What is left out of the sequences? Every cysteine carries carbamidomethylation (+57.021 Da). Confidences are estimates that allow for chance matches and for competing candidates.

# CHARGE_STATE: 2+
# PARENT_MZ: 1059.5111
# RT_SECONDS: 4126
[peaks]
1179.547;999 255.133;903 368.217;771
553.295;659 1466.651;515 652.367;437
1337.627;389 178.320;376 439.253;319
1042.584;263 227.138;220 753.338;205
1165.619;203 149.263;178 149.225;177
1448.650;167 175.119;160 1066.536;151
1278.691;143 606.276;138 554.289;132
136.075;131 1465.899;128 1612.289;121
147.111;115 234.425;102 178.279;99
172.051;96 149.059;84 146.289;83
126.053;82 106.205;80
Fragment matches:
- y1+ +K, 147.111
- y5+, 606.276
- y6+ +F, 753.338
- y10+, 1179.547
- y12+ +GT, 1337.627
- y13+ +E, 1466.651
- b2+ +[+26.0157]-LD, 255.133
- b3+ +I, 368.217
- b4+ +A, 439.253
- b5+ +N, 553.295
- b6+ +V, 652.367
- y13-H2O+, 1448.650
- a2+, 227.138
Sequence: [+26.0157]-LDIANVEGTPSEIFNDTEK [probable, 90%]
PTMs: an acetaldehyde adduct on the N-terminus
Theoretical neutral mass: 2117.0164 Da
Precursor mass error: -4.2 ppm
Explained intensity: 68%
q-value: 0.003
Stretches of unproven order: L1-D2, G8-T9, P10-I13, N15-E18

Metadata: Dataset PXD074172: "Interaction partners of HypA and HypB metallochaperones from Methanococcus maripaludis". This one is from Methanococcus maripaludis. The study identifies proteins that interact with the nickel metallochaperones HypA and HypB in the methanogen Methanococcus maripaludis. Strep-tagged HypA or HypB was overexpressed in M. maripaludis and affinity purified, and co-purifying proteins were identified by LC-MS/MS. Sample details: material: Strep-Tactin affinity-purified protein complexes. Cleavage enzyme: trypsin. The mass spectrometer used for acquisition was Orbitrap Fusion Lumos.